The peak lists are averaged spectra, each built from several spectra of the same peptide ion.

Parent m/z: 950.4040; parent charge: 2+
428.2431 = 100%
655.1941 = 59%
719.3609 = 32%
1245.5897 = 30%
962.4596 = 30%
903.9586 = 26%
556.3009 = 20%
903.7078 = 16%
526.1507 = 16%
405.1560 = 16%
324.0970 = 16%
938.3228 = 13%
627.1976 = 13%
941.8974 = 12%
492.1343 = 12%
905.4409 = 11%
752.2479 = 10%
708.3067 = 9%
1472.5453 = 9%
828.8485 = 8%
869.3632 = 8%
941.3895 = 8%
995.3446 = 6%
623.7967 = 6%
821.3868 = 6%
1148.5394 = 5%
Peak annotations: {"324.0970": "b(2)", "428.2431": "y(4)", "492.1343": "internal C[Carbamidomethyl]SDE", "526.1507": "b(4)", "556.3009": "y(5)", "627.1976": "a(5)", "655.1941": "b(5)", "719.3609": "y(6)", "752.2479": "b(6)", "905.4409": "y(7)", "938.3228": "b(7)", "941.3895": "precursor-H2O 2+", "941.8974": "precursor-H2O 2+ isotope", "962.4596": "y(8)", "995.3446": "b(8)", "1148.5394": "y(9)", "1245.5897": "y(10)", "1472.5453": "b(11)"}
Match: YC[Carbamidomethyl]SDEPWGWYQPPSK
Confidence: 99%
Chemical formula: C88H114N20O26S; Intensity explained: 81%; Backbone bonds with an ion: 9 of 14; From protein: Aminoaldehyde dehydrogenase 2 (AMADH2, C6KEM4); Residues: 491-505; Order taken from the database: Y1-C2, S3-D4, P12-K15

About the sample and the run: The sample analysed here came from Zea mays. The spectra were recorded with CID fragmentation.